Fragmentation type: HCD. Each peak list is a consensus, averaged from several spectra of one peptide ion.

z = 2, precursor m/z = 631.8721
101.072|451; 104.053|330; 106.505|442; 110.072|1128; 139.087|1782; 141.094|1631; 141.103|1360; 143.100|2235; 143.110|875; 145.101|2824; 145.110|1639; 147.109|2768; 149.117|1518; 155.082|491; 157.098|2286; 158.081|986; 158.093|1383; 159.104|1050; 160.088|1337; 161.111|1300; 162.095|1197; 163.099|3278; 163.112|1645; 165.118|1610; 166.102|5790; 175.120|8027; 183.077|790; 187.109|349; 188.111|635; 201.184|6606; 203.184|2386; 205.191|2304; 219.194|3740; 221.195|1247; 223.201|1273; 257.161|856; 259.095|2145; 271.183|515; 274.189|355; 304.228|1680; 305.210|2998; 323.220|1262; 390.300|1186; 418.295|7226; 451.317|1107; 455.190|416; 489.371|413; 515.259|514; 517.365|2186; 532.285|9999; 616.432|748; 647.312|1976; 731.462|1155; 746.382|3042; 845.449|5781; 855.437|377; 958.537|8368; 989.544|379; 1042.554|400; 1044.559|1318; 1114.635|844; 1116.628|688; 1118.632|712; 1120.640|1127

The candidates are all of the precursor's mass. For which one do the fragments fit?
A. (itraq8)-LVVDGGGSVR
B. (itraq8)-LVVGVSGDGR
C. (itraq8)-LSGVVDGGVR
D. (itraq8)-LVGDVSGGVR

Option A, (itraq8)-LVVDGGGSVR. How many b and y ions match? 10 for A, 7 for B, 5 for C and 7 for D.

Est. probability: 99%
Assignments: 175.120 is y1 | 274.189 is y2 | 532.285 is y6 | 647.312 is y7 | 746.382 is y8 | 845.449 is y9 | 418.295 is b1 | 517.365 is b2 | 616.432 is b3 | 731.462 is b4 | 158.093 is y1-NH3 | 257.161 is y2-NH3 | 515.259 is y6-NH3 | 390.300 is a1 | 489.371 is a2 | 305.210 is cleaved tag